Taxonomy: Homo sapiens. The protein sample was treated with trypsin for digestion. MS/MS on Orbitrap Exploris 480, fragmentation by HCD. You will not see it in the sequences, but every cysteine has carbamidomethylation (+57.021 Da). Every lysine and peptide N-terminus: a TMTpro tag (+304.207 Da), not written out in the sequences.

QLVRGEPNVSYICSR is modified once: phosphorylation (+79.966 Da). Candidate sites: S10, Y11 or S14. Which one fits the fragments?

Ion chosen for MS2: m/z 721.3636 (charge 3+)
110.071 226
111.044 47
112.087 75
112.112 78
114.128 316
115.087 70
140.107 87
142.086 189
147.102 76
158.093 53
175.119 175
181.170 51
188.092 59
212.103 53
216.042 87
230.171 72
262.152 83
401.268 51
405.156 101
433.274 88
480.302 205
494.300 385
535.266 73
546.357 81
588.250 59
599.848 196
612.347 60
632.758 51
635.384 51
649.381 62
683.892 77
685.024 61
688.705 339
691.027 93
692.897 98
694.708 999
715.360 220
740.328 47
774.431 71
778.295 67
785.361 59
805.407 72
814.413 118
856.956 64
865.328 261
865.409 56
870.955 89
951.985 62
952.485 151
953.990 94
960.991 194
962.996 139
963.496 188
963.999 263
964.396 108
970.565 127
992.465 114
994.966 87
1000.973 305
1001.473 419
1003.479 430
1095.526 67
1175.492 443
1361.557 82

Agreement with b10 2+ at 692.897 and y5 at 778.295 is found for Y11 but not for S10. Agreement with y2 at 262.152, b11 2+ at 814.413 and b12 2+ at 870.955 is found for Y11 but not for S14. Y11 carries the modification: QLVRGEPNVSY[Phospho]ICSR.

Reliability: 99%
Fragment annotation: 112.087 is R-NH3 immonium, 158.093 is y1-NH3, 175.119 is y1, 216.042 is Y(ph) immonium, 262.152 is y2, 401.268 is b4 2+, 405.156 is y3-NH3, 433.274 is b1, 494.300 is b6 2+, 535.266 is y4, 546.357 is b2, 588.250 is y9 2+, 599.848 is b8 2+, 649.381 is b9 2+, 683.892 is b10-H2O 2+, 688.705 is p-H3PO4 3+, 692.897 is b10 2+, 715.360 is p-H2O 3+, 778.295 is y5, 805.407 is b11-H2O 2+, 814.413 is b11 2+, 865.328 is y6, 865.409 is y14 2+, 870.955 is b12 2+, 964.396 is y7, 970.565 is b6-NH3, 1175.492 is y9, 1361.557 is y11